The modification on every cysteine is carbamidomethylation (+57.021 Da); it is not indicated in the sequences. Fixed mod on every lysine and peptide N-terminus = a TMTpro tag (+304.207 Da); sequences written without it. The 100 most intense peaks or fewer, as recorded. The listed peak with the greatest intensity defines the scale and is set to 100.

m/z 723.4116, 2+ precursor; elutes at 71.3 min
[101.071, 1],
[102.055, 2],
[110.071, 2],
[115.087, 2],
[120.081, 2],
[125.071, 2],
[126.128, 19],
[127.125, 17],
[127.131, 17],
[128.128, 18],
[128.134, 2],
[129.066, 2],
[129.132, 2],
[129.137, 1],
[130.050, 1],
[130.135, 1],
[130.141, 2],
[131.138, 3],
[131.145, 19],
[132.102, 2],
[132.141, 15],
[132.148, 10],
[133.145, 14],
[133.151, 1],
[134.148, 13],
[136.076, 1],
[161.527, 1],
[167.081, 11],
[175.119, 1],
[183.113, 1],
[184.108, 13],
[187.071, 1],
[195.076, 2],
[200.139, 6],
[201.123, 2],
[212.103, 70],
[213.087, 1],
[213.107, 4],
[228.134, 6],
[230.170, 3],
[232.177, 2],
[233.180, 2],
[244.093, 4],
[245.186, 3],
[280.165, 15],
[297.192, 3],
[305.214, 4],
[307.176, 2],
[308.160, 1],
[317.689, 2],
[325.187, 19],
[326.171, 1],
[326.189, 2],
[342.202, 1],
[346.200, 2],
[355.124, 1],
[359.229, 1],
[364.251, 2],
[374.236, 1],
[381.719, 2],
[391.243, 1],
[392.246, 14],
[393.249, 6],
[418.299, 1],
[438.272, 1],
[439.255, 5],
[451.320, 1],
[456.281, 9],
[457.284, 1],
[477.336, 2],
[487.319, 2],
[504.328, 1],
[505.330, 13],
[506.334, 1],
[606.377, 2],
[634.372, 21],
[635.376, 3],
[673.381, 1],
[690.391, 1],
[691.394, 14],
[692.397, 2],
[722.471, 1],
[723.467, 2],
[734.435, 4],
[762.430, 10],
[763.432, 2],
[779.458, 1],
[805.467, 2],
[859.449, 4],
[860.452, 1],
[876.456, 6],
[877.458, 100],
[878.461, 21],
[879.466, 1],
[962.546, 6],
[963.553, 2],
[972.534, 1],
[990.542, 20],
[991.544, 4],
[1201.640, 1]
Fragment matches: 245.19 -> y2 +LL | 359.23 -> y3 +N | 456.28 -> y4 +P | 392.25 -> b1 +S | 505.33 -> b2 +L | 634.37 -> b3 +E | 691.39 -> b4 +G | 762.43 -> b5 +A | 877.46 -> b6 +D | 990.54 -> b7 +L | 1201.64 -> b9 +PN | 342.20 -> y3-NH3 | 438.27 -> y4-H2O | 439.26 -> y4-NH3 | 487.32 -> b2-H2O | 673.38 -> b4-H2O | 859.45 -> b6-H2O | 972.53 -> b7-H2O | 364.25 -> a1 | 477.34 -> a2 | 606.38 -> a3 | 734.44 -> a5 | 962.55 -> a7 | 101.07 -> internal GA-CO | 129.07 -> internal GA | 184.11 -> internal PN-CO | 187.07 -> internal EG | 200.14 -> internal NL-CO | 212.10 -> internal PN | 228.13 -> internal NL | 244.09 -> internal GAD | 325.19 -> internal LPN | 326.17 -> internal DLP | 102.06 -> imm E | 305.21 -> tag ion | 126.13 -> reporter | 127.13 -> reporter | 127.13 -> reporter | 128.13 -> reporter | 128.13 -> reporter | 129.13 -> reporter | 129.14 -> reporter | 130.14 -> reporter | 130.14 -> reporter | 131.14 -> reporter | 131.15 -> reporter | 132.14 -> reporter | 132.15 -> reporter | 133.15 -> reporter | 133.15 -> reporter | 134.15 -> reporter | 213.11 -> internal PN M+1 | 326.19 -> internal LPN M+1 | 393.25 -> b1 M+1 | 457.28 -> y4 M+1 | 506.33 -> b2 M+1 | 635.38 -> b3 M+1 | 692.40 -> b4 M+1 | 763.43 -> b5 M+1 | 860.45 -> b6-H2O M+1 | 878.46 -> b6 M+1 | 879.47 -> b6 M+2 | 963.55 -> a7 M+1 | 991.54 -> b7 M+1
First choice: SLEGADLPNLL 0.99
Modified residues: only the fixed ones
Theoretical neutral mass: 1444.8098 Da
Error: -0.8 ppm
Intensity explained: 87%
Backbone bonds with an ion: 9 of 10
From protein: Replication factor C subunit 4 (RFC4, P35249)
Residues: 65-75
Specificity: one end was not made by the enzyme

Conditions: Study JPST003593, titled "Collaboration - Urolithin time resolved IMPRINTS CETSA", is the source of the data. Source organism: Homo sapiens. Conditions of this sample: strain: HEK293; material: cells; fraction: 8. Cleaved with trypsin. Mass spectrometer Q Exactive, fragmentation HCD.